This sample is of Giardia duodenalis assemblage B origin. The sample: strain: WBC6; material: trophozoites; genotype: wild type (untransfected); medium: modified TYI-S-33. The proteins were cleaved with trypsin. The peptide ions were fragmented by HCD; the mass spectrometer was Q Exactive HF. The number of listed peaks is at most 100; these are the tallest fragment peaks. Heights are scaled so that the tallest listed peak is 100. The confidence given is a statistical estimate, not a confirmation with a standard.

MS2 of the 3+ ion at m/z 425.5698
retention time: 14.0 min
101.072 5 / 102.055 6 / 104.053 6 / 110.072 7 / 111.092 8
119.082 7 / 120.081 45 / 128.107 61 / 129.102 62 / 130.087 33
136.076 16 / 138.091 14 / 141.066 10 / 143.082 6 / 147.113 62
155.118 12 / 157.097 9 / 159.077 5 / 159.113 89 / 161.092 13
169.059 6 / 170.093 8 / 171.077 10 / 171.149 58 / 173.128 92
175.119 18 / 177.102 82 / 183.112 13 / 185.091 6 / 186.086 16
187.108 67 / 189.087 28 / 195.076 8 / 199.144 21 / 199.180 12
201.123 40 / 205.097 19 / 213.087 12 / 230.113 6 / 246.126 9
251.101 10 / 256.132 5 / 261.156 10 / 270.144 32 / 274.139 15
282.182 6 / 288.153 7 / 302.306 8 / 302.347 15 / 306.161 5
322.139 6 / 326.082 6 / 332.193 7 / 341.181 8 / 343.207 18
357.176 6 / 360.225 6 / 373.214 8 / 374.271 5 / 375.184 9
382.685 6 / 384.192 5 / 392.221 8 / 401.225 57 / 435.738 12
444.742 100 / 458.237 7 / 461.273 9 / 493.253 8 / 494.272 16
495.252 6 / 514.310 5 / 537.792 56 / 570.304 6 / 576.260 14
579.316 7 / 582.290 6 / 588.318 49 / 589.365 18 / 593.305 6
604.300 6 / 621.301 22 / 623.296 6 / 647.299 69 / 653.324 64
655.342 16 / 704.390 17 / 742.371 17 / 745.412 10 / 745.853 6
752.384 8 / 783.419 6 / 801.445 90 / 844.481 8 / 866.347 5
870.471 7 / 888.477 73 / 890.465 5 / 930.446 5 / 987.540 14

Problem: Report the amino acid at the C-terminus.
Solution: It is lysine (K).

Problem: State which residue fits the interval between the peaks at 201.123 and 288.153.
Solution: The peaks are 87.030 apart, matching serine (S) with residue mass 87.032.

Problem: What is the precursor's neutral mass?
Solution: Computed: 1273.688 Da. Method: (m/z − 1.00728) × 3.

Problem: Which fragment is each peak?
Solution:
129.102	y1-H2O
130.087	y1-NH3
147.113	y1
157.097	internal SP-CO
159.113	internal SV-CO
161.092	internal TS-CO
171.077	internal TS-H2O
173.128	a2
183.112	b2-H2O
185.091	internal SP
187.108	internal SV
189.087	internal TS
201.123	b2
213.087	internal PD
270.144	b3-H2O
274.139	internal SVS
288.153	b3
341.181	internal PDK
360.225	y3
375.184	internal TSVS
392.221	y7-H2O²⁺
401.225	y7²⁺
435.738	y8-H2O²⁺
444.742	y8²⁺
458.237	b9²⁺
461.273	y4
494.272	y9²⁺
537.792	y10²⁺
579.316	y11-H2O²⁺
588.318	y11²⁺
589.365	y5
655.342	internal PDKTNV
704.390	y6
801.445	y7
870.471	y8-H2O
888.477	y8
987.540	y9

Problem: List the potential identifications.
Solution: VTSVSPDKTNVK 99%
Further peaks fit a co-eluting peptide: VVASYANK, charge 2, m/z 426.23; its peaks: b2 199.144, y2 261.156, y3 332.193, y4 495.252, y5 582.290, y6 653.324